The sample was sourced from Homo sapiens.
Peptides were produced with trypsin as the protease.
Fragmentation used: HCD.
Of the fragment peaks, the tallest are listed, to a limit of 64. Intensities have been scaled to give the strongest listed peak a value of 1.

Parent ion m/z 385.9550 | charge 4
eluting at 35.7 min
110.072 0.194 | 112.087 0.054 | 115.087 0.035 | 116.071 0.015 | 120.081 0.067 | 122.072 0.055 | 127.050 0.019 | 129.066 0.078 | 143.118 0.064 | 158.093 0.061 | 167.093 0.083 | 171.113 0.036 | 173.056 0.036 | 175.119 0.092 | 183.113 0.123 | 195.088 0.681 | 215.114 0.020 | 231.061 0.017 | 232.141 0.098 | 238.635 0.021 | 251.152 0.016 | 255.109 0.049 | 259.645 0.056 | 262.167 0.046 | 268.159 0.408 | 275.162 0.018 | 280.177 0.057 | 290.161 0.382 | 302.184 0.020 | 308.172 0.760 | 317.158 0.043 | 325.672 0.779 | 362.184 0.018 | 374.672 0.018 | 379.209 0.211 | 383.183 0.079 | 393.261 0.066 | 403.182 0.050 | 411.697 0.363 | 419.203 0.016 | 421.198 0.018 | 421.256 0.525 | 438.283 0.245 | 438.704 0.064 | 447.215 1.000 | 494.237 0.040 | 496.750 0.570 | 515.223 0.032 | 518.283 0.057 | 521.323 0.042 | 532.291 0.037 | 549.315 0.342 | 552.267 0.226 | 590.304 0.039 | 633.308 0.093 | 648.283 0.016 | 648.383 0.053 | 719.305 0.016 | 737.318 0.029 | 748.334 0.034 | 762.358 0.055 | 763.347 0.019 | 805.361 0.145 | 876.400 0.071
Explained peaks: 175.119 [y1], 232.141 [y2], 379.209 [y3], 268.159 [y4++], 325.672 [y5++], 383.183 [y6++], 411.697 [y7++], 447.215 [y8++], 496.750 [y9++], 195.088 [b2], 308.172 [b3], 421.256 [b4], 549.315 [b5], 275.162 [b5++], 648.383 [b6], 158.093 [y1-NH3], 215.114 [y2-NH3], 362.184 [y3-NH3], 518.283 [y4-NH3], 259.645 [y4-NH3++], 633.308 [y5-NH3], 317.158 [y5-NH3++], 748.334 [y6-NH3], 374.672 [y6-NH3++], 805.361 [y7-NH3], 403.182 [y7-NH3++], 876.400 [y8-NH3], 438.704 [y8-NH3++], 552.267 [y10-NH3++], 290.161 [b3-H2O], 532.291 [b5-NH3], 167.093 [a2], 280.177 [a3], 393.261 [a4], 521.323 [a5], 129.066 [int AG], 143.118 [int GI-CO], 171.113 [int GI], 173.056 [int GD], 231.061 [int DD], 419.203 [int DRF], 110.072 [imm. H], 112.087 [imm. R-NH3], 120.081 [imm. F]
Best match: HGILQVAGDDRFGR
ID confidence: confident, 99%
Could also be: none
Monoisotopic mass: 1539.7906 Da | Matched intensity: 90% | Precursor neutral mass: 1539.791 Da | Order taken from the database: H1-G2